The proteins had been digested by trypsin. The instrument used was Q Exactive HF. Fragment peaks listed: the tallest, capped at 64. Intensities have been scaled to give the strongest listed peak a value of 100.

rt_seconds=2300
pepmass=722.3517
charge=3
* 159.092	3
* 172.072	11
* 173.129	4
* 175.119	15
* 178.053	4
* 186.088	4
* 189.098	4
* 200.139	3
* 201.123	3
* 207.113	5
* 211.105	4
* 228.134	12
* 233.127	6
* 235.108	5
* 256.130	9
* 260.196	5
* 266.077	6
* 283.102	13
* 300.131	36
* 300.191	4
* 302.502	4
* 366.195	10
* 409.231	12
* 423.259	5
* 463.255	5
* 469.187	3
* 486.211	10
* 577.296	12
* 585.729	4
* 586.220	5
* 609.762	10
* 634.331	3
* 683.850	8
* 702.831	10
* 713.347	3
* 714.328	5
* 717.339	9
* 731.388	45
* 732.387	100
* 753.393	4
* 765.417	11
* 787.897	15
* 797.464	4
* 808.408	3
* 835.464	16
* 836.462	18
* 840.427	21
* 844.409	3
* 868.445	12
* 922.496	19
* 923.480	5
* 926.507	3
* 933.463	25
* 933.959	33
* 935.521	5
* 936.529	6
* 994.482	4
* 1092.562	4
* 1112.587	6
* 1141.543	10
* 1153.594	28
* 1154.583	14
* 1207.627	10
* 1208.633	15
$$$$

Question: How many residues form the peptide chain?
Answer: Residue count: 18.

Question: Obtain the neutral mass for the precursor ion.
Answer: From (m/z − 1.00728) × 3 we get 2164.033 Da.

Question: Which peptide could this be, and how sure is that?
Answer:
1. NGQWSEPPKC[+57.0215]LHPC[+57.0215]VISR, 99%

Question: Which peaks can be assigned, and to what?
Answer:
159.092  imm. W
172.072  b2
173.129  internal-IS-CO
175.119  y1
186.088  internal-GQ
201.123  internal-IS
283.102  b3-NH3
300.131  b3
300.191  internal-VIS
366.195  y6(2+)
469.187  b4-NH3
486.211  b4
634.331  y5
683.850  y11(2+)
731.388  y6
732.387  y12(2+)
787.897  y13-H2O(2+)
840.427  y14(2+)
868.445  y7
933.463  y15(2+)
933.959  y15(2+) isotope

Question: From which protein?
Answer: Complement factor H-related protein 1 (CFHR1, Q03591), residues 253 to 270 (not unique: other genes encoding it, 1).